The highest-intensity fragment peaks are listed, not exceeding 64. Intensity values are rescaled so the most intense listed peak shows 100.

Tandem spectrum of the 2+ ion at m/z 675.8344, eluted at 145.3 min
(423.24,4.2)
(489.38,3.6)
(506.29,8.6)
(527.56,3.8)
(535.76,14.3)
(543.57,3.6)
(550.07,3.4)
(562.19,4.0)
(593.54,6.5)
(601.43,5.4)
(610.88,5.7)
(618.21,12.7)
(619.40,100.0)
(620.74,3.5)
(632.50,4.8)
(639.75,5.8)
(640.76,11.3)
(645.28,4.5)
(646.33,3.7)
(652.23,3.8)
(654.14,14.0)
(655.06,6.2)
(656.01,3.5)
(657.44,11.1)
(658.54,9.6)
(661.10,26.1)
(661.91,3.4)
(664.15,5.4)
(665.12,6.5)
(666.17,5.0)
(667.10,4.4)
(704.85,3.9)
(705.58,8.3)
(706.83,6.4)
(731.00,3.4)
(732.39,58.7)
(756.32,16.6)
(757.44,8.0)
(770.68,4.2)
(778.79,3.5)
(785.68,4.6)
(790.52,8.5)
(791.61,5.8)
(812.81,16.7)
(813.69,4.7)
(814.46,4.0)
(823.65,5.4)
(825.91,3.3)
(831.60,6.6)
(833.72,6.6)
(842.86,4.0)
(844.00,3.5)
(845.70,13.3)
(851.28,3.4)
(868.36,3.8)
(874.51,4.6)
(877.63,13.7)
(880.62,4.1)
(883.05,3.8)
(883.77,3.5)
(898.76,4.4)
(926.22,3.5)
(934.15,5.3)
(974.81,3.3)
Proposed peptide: [Carbamyl]-SMDELLPVFEK
Match confidence: highly likely, 90%
Calculated mass: 1349.6537 Da
Precursor error: +0.4 ppm
Backbone bonds with an ion: 3 of 10
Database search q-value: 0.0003
Observed mass: 1349.654 Da
Interpreted peaks:
(423.24,4.2) <y3+>
(489.38,3.6) <unknown>
(506.29,8.6) <b4+>
(527.56,3.8) <unknown>
(535.76,14.3) <unknown>
(543.57,3.6) <unknown>
(550.07,3.4) <unknown>
(562.19,4.0) <unknown>
(593.54,6.5) <unknown>
(601.43,5.4) <unknown>
(610.88,5.7) <unknown>
(618.21,12.7) <unknown>
(619.40,100.0) <y5+>
(620.74,3.5) <unknown>
(632.50,4.8) <unknown>
(639.75,5.8) <unknown>
(640.76,11.3) <unknown>
(645.28,4.5) <unknown>
(646.33,3.7) <unknown>
(652.23,3.8) <unknown>
(654.14,14.0) <unknown>
(655.06,6.2) <unknown>
(656.01,3.5) <unknown>
(657.44,11.1) <unknown>
(658.54,9.6) <unknown>
(661.10,26.1) <unknown>
(661.91,3.4) <unknown>
(664.15,5.4) <unknown>
(665.12,6.5) <unknown>
(666.17,5.0) <unknown>
(667.10,4.4) <unknown>
(704.85,3.9) <unknown>
(705.58,8.3) <unknown>
(706.83,6.4) <unknown>
(731.00,3.4) <unknown>
(732.39,58.7) <y6+ or b6+>
(756.32,16.6) <unknown>
(757.44,8.0) <unknown>
(770.68,4.2) <unknown>
(778.79,3.5) <unknown>
(785.68,4.6) <unknown>
(790.52,8.5) <unknown>
(791.61,5.8) <unknown>
(812.81,16.7) <unknown>
(813.69,4.7) <unknown>
(814.46,4.0) <unknown>
(823.65,5.4) <unknown>
(825.91,3.3) <unknown>
(831.60,6.6) <unknown>
(833.72,6.6) <unknown>
(842.86,4.0) <unknown>
(844.00,3.5) <unknown>
(845.70,13.3) <y7+>
(851.28,3.4) <unknown>
(868.36,3.8) <unknown>
(874.51,4.6) <unknown>
(877.63,13.7) <unknown>
(880.62,4.1) <unknown>
(883.05,3.8) <unknown>
(883.77,3.5) <unknown>
(898.76,4.4) <unknown>
(926.22,3.5) <unknown>
(934.15,5.3) <unknown>
(974.81,3.3) <unknown>

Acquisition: The sample under study is from Bacillus subtilis subsp. subtilis str. 168. Proteins were digested with trypsin. Ions fragmented via CID. The fragment scans are low resolution (about ±0.5 m/z).